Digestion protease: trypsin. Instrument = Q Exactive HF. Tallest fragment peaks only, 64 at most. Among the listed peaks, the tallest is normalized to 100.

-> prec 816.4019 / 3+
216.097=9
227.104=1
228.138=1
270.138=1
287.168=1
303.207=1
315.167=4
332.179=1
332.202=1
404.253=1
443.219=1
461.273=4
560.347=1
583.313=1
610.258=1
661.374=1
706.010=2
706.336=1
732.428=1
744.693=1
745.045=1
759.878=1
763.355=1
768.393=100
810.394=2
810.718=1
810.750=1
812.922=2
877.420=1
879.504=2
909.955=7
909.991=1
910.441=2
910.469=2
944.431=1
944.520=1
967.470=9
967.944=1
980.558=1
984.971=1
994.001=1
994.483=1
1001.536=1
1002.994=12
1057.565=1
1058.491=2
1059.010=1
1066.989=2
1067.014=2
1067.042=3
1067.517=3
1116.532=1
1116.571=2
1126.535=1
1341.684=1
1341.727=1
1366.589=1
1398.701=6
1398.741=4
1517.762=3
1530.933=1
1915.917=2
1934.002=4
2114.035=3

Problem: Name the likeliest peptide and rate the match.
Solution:
- TNVQADGHSGRDQTTFATVGTGVK: 0.99

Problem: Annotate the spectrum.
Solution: y(3) at 303.207, y(4) at 404.253, y(5) at 461.273, y(6) at 560.347, y(8) at 732.428, y(9) at 879.504, y(10) at 980.558, y(16)^2 at 812.922, y(18)^2 at 909.955, y(19)^2 at 967.470, y(20)^2 at 1002.994, y(21)^2 at 1067.014, y(22)^2 at 1116.571, b(2) at 216.097, b(3) at 315.167, b(4) at 443.219, b(13) at 1366.589, b(18)^2 at 944.431, y(19)-18 at 1915.917, y(20)-18^2 at 994.001, y(20)-17^2 at 994.483, y(21)-17^2 at 1058.491, b(19)-18^2 at 984.971, a(3) at 287.168, p-18^3 at 810.394, p-17^3 at 810.718, y(21)^2 13C at 1067.517